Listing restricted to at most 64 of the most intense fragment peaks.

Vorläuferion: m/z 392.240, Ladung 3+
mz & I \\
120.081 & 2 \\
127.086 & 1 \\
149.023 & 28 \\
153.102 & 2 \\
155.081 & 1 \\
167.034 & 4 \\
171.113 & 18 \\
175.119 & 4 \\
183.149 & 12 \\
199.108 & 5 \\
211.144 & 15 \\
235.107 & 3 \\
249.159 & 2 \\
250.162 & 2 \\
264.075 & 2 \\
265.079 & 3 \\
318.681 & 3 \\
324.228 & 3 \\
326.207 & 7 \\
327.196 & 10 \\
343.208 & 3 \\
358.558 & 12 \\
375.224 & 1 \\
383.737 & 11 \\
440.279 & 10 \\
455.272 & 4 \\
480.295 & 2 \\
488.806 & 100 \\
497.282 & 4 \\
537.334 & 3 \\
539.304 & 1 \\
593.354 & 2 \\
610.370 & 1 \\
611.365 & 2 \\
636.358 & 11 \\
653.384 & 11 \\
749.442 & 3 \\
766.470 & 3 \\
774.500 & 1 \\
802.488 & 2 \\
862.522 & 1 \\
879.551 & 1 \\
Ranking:
1. TPPLLPGRPAR (confident, 99%)
PTMs: none; Theoretical neutral mass: 1173.6982 Da; Share of listed intensity explained: 80%; Bonds covered: 7 of 10; From protein: Calcineurin-binding protein cabin-1 (CABIN1, Q9Y6J0); Species: Homo sapiens; Residues whose order the peaks leave open: P6-R8, P9-A10
Annotation: 175.119 (y1+), 343.208 (y3+), 653.384 (y6+), 327.196 (y6++), 766.470 (y7+), 383.737 (y7++), 879.551 (y8+), 440.279 (y8++), 488.806 (y9++), 326.207 (y9+++), 537.334 (y10++), 358.558 (y10+++), 199.108 (b2+), 539.304 (y5-NH3+), 636.358 (y6-NH3+), 318.681 (y6-NH3++), 749.442 (y7-NH3+), 375.224 (y7-NH3++), 862.522 (y8-NH3+), 480.295 (y9-NH3++), 171.113 (a2+), 127.086 (int(PG-CO)), 155.081 (int(PG)), 183.149 (int(PL-CO)), 211.144 (int(PL)), 324.228 (int(PLL))

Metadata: Sample: Homo sapiens. Proteins were digested with trypsin. Fragmentation was done with HCD.